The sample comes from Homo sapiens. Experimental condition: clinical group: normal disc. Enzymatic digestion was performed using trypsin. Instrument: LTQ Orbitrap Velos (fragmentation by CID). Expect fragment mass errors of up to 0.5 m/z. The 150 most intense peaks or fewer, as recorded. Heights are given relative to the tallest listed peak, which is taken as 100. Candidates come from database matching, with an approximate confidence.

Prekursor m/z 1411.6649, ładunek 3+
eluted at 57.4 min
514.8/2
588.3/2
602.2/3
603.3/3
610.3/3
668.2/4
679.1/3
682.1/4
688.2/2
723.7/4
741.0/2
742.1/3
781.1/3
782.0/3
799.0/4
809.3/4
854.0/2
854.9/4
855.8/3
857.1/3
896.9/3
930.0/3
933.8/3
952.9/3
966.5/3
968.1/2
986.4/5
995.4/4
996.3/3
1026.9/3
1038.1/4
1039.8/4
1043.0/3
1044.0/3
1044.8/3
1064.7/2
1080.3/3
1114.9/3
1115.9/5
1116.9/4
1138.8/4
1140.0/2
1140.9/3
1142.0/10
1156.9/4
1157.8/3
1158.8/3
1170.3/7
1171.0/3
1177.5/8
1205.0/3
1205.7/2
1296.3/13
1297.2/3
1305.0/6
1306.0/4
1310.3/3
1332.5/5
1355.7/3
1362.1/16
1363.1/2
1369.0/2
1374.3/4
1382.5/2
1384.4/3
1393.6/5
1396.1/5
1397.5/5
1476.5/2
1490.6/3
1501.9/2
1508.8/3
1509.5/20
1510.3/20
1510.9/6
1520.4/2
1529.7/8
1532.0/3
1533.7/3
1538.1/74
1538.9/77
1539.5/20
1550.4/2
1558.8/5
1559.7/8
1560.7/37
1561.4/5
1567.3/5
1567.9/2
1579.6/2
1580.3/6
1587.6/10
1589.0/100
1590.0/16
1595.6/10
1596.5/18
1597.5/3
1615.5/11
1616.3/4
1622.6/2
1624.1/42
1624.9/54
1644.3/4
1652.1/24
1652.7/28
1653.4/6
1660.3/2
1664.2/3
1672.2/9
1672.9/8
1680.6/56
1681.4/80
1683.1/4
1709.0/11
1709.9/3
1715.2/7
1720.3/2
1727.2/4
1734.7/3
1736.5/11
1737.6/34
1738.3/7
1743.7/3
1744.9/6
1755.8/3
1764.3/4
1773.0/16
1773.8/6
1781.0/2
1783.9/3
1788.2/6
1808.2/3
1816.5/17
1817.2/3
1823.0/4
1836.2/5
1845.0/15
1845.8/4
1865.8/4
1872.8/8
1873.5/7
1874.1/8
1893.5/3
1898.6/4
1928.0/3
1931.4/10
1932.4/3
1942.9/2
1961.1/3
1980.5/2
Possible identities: {"[Carbamidomethyl]-AC[Propionamide]LQNSAIIATPEQLQAAYEDGFHQC[Propionamide]DAGWLADQTVR": 0.25}
Neutral mass: 4231.973 Da
Peak assignments: y13 1533.7 | y19++ 1142.0 | y26++ 1510.3 | y27++ 1560.7 | y28++ 1596.5 | b31++ 1773.0 | y28-H2O++ or y28-NH3++ 1587.6 | y29++ or y14-H2O 1652.7